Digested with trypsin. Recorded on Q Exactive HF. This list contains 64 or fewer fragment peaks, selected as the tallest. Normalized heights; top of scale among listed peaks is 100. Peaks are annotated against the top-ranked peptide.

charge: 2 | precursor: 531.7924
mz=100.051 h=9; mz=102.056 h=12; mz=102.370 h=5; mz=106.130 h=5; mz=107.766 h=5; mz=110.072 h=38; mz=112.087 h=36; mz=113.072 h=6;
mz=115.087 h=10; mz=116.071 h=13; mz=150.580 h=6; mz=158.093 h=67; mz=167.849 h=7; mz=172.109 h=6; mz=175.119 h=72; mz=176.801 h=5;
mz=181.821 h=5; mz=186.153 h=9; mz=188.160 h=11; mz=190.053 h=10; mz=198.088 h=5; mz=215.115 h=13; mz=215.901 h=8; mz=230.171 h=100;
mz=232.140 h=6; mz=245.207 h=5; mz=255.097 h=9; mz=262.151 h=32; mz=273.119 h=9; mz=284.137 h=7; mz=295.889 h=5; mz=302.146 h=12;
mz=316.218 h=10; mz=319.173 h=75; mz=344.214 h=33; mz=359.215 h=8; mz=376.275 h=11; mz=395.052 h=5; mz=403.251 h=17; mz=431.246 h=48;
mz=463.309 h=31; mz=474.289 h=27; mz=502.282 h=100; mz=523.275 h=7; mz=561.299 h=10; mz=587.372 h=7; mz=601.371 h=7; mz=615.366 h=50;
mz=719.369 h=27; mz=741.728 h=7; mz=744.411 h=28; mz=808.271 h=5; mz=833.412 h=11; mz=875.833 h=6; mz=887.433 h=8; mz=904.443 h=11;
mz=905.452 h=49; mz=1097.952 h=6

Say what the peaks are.
175.119 y1 +R; 232.140 y2 +G; 319.173 y3 +S; 561.299 y5 +IE; 719.369 y7 +SA; 344.214 b1 +[+229.1629]-N; 431.246 b2 +S; 502.282 b3 +A; 615.366 b4 +I; 744.411 b5 +E; 158.093 y1-NH3; 215.115 y2-NH3; 302.146 y3-NH3; 316.218 a1; 403.251 a2; 474.289 a3; 587.372 a4; 523.275 parent-NH3²⁺; 102.056 Imm-E; 112.087 Imm-R-NH3; 230.171 tag ion

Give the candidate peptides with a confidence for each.
* [+229.1629]-NSAIESGR - 99%